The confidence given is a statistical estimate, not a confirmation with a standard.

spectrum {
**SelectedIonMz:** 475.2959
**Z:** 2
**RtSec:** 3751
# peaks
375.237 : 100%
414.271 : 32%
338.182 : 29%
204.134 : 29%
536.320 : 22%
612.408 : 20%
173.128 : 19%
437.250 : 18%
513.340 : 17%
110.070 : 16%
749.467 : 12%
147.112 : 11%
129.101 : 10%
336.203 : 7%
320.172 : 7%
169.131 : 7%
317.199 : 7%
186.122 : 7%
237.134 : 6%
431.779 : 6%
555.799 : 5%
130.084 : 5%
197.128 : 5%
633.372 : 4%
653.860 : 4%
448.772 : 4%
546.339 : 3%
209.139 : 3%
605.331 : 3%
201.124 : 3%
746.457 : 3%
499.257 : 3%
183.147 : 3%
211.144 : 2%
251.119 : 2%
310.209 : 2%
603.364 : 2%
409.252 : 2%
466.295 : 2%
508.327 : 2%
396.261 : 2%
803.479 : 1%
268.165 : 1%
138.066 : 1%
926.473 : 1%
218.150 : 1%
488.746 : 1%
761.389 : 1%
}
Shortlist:
  SLHVVPLGK [0.50]
  SLHVVPIGK [0.50]
Measured neutral mass: 948.577 Da
Peak labels for the first candidate: immonium H (110.070); y1-H2O (129.101); y1-NH3 (130.084); y1 (147.112); a2 (173.128); internal PL-CO (183.147); y2-H2O (186.122); internal VP (197.128); b2 (201.124); y2 (204.134); internal HV-CO (209.139); internal PL (211.144); internal HV (237.134); internal PLG (268.165); b3-H2O (320.172); internal HVV (336.203); b3 (338.182); y7(2+) (375.237); y4-H2O (396.261); y4 (414.271); y8(2+) (431.779); b4 (437.250); parent-H2O(2+) (466.295); a5 (508.327); y5 (513.340); b5 (536.320); y6 (612.408); b6 (633.372); b7 (746.457); y7 (749.467); b8 (803.479)

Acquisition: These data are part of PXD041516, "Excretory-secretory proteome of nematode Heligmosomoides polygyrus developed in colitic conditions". The sample derives from Heligmosomoides polygyrus bakeri. Sample details: material: excretory-secretory products; time: L4 stage (6 days post infection). The protease here was trypsin. The spectra were recorded on LTQ Orbitrap Elite.